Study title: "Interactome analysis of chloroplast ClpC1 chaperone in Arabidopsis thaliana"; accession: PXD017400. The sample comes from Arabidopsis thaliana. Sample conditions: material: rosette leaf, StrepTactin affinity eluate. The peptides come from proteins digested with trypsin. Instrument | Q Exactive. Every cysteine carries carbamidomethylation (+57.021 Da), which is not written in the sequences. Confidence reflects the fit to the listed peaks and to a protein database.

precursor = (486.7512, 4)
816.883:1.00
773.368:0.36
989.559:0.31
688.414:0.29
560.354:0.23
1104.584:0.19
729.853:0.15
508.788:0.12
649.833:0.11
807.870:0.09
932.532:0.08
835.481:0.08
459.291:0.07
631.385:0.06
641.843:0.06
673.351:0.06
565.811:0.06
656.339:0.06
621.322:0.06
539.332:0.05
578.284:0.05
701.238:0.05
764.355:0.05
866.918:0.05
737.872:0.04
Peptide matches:
- IVVSSCGHDGPFGATGVKR (confident, 99%)
Modifications: only the fixed ones; Calculated mass: 1942.9683 Da; Explained intensity: 82%; Backbone bonds with an ion: 12 of 18; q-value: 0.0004; Organism: Arabidopsis thaliana; Order not shown by the fragments: I1-V3, T15-R19
Peak identities:
ion	m/z
y(5)	560.35
y(6)	631.39
y(7)	688.41
y(8)	835.48
y(9)	932.53
y(10)	989.56
y(11)	1104.58
y(12) 2+	621.32
y(13) 2+	649.83
y(14) 2+	729.85
y(15) 2+	773.37
y(16) 2+	816.88
y(15)-H2O 2+	764.36
y(16)-H2O 2+	807.87